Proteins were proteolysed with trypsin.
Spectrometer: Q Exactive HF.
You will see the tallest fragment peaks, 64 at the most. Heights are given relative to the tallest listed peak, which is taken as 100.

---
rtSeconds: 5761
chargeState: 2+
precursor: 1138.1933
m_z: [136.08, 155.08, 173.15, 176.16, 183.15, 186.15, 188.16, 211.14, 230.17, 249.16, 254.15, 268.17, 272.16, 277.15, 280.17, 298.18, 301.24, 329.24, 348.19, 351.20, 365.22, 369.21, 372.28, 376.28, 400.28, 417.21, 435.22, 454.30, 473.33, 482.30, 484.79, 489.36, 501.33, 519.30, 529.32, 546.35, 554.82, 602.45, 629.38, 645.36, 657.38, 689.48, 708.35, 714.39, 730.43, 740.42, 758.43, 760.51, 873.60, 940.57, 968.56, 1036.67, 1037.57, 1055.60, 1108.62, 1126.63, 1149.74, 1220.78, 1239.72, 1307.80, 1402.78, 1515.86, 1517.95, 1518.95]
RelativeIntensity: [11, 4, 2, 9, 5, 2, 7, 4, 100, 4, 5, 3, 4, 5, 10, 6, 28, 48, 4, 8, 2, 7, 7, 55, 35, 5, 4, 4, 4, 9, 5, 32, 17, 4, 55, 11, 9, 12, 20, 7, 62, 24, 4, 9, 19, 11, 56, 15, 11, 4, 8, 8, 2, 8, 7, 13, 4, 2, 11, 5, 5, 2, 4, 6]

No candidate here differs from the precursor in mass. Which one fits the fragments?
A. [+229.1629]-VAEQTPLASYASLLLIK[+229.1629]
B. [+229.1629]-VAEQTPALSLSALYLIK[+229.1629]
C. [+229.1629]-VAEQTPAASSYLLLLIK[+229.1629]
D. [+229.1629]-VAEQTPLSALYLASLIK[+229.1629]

Answer: D

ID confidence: 99%
Fragment ions: 136.08 = Y immonium; 183.15 = internal PL-CO; 211.14 = internal PL; 230.17 = cleaved tag; 249.16 = internal LY-CO; 254.15 = internal LSA-H2O; 272.16 = internal LSA; 277.15 = internal LY; 280.17 = internal PLS-H2O; 298.18 = internal PLS; 301.24 = a1; 329.24 = b1; 348.19 = internal ALY; 369.21 = internal PLSA; 372.28 = a2; 376.28 = y1; 400.28 = b2; 435.22 = internal SALY; 482.30 = internal PLSAL; 489.36 = y2; 501.33 = a3; 529.32 = b3; 602.45 = y3; 629.38 = a4; 645.36 = internal PLSALY; 657.38 = b4; 689.48 = y4; 730.43 = a5; 740.42 = b5-H2O; 758.43 = b5; 760.51 = y5; 873.60 = y6; 940.57 = a7; 968.56 = b7; 1036.67 = y7; 1055.60 = b8; 1108.62 = b9-H2O; 1126.63 = b9; 1149.74 = y8; 1220.78 = y9; 1239.72 = b10; 1402.78 = b11; 1515.86 = b12; 1517.95 = y12; 1518.95 = y12 M+1